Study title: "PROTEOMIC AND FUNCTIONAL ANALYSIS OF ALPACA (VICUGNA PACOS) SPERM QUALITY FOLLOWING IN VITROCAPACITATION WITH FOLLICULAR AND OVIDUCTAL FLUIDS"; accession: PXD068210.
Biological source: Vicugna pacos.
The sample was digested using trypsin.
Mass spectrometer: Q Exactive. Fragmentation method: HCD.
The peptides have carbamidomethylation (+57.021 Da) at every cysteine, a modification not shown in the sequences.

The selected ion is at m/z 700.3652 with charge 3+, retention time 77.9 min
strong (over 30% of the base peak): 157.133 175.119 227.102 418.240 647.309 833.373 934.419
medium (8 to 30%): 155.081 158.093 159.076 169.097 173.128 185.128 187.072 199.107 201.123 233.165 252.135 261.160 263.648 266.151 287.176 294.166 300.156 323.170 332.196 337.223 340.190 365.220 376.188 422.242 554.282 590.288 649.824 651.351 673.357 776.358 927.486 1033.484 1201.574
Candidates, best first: {"ALFLDALGPPAVTGEGGDSGVR": "99%"}
Modifications: none
Calculated monoisotopic mass: 2098.0695 Da
Mass error: +2.0 ppm
Bond coverage: 12 of 21
From protein: Inhibin alpha chain (INHA, A0A6I9ICS2)
Explained peaks: y4 (418.240); y1 (175.119); y7 (647.309); y10 (934.419); y9 (833.373); a2 (157.133); b2 (185.128); y13 (1201.574); y8 (776.358); internal LF-CO (233.165); b3 (332.196); internal PA (169.097); internal PPA (266.151); internal GPPA (323.170); y11 (1033.484); internal LGPP (365.220); internal TG (159.076); internal DA (187.072); internal GP (155.081); internal VT-CO (173.128); y6 (590.288); internal FLD (376.188); internal VT (201.123); y1-NH3 (158.093); internal LF (261.160); internal LDA (300.156); internal GPP (252.135); y14 2+ (649.824)